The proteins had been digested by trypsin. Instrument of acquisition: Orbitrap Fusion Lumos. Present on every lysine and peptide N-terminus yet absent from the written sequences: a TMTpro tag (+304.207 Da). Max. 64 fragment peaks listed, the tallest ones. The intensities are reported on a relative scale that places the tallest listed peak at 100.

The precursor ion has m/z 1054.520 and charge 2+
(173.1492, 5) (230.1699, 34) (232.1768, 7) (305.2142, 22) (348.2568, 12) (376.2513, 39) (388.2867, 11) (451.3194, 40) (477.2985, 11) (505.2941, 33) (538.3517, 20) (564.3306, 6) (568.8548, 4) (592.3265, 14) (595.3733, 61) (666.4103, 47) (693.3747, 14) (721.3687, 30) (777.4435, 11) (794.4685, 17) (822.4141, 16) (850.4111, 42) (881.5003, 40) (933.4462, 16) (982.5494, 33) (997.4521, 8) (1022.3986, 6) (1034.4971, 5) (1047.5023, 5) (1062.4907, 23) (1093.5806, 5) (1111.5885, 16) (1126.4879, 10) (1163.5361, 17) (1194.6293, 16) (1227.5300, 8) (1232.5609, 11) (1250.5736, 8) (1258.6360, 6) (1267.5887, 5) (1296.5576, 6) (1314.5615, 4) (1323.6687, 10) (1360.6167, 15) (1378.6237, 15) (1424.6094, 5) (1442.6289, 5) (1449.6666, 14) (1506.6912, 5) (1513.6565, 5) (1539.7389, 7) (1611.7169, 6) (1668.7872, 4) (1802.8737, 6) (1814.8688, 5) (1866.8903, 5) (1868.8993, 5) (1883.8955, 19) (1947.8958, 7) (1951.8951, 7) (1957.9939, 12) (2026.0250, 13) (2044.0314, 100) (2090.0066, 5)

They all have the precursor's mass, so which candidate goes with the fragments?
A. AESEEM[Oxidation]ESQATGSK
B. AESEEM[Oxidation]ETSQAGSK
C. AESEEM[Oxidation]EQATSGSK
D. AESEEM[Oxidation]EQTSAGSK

Candidate B: AESEEM[Oxidation]ETSQAGSK. Match counts for b and y ions: 14 for A, 20 for B, 14 for C and 16 for D.

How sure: very high, 99%
Interpreted peaks: tag ion 305.21 | a_1 348.26 | b_1 376.25 | y_1 451.32 | a_2 477.30 | b_2 505.29 | y_2 538.35 | a_3 564.33 | b_3 592.33 | y_3 595.37 | y_4 666.41 | a_4 693.37 | b_4 721.37 | y_5-NH3 777.44 | y_5 794.47 | a_5 822.41 | b_5 850.41 | y_6 881.50 | b_6-CH4SO 933.45 | y_7 982.55 | b_6 997.45 | b_7-CH4SO 1062.49 | y_8-H2O 1093.58 | y_8 1111.59 | b_7 1126.49 | b_8-CH4SO 1163.54 | y_9-CH4SO 1194.63 | b_8 1227.53 | b_9-CH4SO 1250.57 | y_9 1258.64 | b_9-H2O 1296.56 | b_9 1314.56 | y_10-CH4SO 1323.67 | b_10-CH4SO 1378.62 | b_10-H2O 1424.61 | b_10 1442.63 | b_11-CH4SO 1449.67 | b_12-CH4SO 1506.69 | b_11 1513.66 | y_12-CH4SO 1539.74 | y_13-CH4SO 1668.79